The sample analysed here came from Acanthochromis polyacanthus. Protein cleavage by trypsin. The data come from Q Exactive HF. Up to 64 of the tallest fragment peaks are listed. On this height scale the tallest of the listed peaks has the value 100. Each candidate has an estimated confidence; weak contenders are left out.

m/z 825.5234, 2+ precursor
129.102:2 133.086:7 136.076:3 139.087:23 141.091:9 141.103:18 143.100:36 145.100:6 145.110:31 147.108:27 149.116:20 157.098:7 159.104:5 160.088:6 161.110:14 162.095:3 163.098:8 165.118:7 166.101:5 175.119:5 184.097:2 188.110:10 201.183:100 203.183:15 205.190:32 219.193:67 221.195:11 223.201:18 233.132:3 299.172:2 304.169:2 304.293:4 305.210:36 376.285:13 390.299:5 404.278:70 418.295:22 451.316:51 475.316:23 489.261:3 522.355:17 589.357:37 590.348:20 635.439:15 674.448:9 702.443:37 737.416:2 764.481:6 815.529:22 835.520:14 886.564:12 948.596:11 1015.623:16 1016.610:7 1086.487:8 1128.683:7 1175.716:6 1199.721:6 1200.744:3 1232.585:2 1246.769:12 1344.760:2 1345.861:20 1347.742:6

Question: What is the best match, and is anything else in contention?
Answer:
1. [+304.2054]-VANIIAELAK[+304.2054] (confidence 99%)

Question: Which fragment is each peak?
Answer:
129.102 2 ?
133.086 7 ?
136.076 3 ?
139.087 23 ?
141.091 9 ?
141.103 18 ?
143.100 36 ?
145.100 6 ?
145.110 31 ?
147.108 27 ?
149.116 20 ?
157.098 7 ?
159.104 5 ?
160.088 6 ?
161.110 14 ?
162.095 3 ?
163.098 8 ?
165.118 7 ?
166.101 5 ?
175.119 5 ?
184.097 2 ?
188.110 10 ?
201.183 100 ?
203.183 15 ?
205.190 32 ?
219.193 67 ?
221.195 11 ?
223.201 18 ?
233.132 3 ?
299.172 2 internal-ANI
304.169 2 ?
304.293 4 ?
305.210 36 tag ion
376.285 13 a1
390.299 5 ?
404.278 70 b1
418.295 22 ?
451.316 51 y1
475.316 23 b2
489.261 3 ?
522.355 17 y2
589.357 37 b3
590.348 20 ?
635.439 15 y3
674.448 9 a4
702.443 37 b4
737.416 2 ?
764.481 6 y4
815.529 22 b5
835.520 14 y5
886.564 12 b6
948.596 11 y6
1015.623 16 b7
1016.610 7 ?
1086.487 8 ?
1128.683 7 b8
1175.716 6 y8
1199.721 6 b9
1200.744 3 ?
1232.585 2 ?
1246.769 12 y9
1344.760 2 ?
1345.861 20 ?
1347.742 6 ?